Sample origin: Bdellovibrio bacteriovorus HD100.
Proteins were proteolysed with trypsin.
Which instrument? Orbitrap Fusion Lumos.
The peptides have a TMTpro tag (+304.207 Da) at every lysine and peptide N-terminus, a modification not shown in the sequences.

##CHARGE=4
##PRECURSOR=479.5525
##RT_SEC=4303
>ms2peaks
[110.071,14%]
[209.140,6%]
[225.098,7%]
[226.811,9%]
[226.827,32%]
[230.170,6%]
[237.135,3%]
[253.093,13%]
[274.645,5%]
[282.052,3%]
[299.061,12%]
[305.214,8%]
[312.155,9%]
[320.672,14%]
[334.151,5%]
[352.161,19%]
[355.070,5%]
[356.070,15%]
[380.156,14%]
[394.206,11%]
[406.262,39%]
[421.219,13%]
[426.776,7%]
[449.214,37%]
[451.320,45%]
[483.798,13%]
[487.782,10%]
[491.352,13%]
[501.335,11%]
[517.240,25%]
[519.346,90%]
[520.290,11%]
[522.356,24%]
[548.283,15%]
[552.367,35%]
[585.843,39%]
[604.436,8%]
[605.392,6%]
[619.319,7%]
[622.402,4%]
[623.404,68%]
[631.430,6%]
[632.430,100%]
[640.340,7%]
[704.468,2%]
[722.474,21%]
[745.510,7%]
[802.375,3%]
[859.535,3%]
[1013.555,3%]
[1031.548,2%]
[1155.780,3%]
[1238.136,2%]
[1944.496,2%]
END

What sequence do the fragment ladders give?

Converting the precursor at m/z 479.5525 (4+) to neutral mass gives 1914.181 Da.

y fragments, read from the C-terminus, starting with one water and one proton (19.018):
y1 451.320: +432.302 = K(+304.21)
y2 552.367: +101.047 = T
y3 623.404: +71.037 = A
y4 722.474: +99.070 = V
y5 859.535: +137.061 = H
Subtract the last y ion from the whole peptide (MH+): 1055.65 = a gap (residues unknown)

b ions read from the N-terminal end; the starting point is a proton (1.007):
b1 406.262: +405.255 = T with the terminal +304.21
b2 519.346: +113.084 = L/I
b3 632.430: +113.084 = L/I
b4 745.510: +113.080 = L/I

The complement of y 859.535 lies 311.15 from b 745.510: a gap (residues unknown)

Combined: TLLL<311.15>HVATK. These steps give only the mass of each gap. Each L may be isoleucine.

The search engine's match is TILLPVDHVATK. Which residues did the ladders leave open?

- PVD: calculated 311.148, observed 311.15
Calculated mass 1914.180 Da; observed 1914.181 Da.

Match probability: 99%
Peak labels:
H immonium 110.07
int. HV-28 209.14
int. DH-28 225.10
int. HV 237.14
int. DH 253.09
intact tag 305.21
int. PVD 312.16
int. VDH 352.16
b1 406.26
int. PVDH 449.21
y1 451.32
y6(2+) 487.78
a2 491.35
b2-18 501.34
b2 519.35
int. PVDHV 548.28
y2 552.37
y8(2+) 585.84
a3 604.44
y3-18 605.39
int. PVDHVA 619.32
y3 623.40
b3 632.43
y4-18 704.47
y4 722.47
b4 745.51
y5 859.54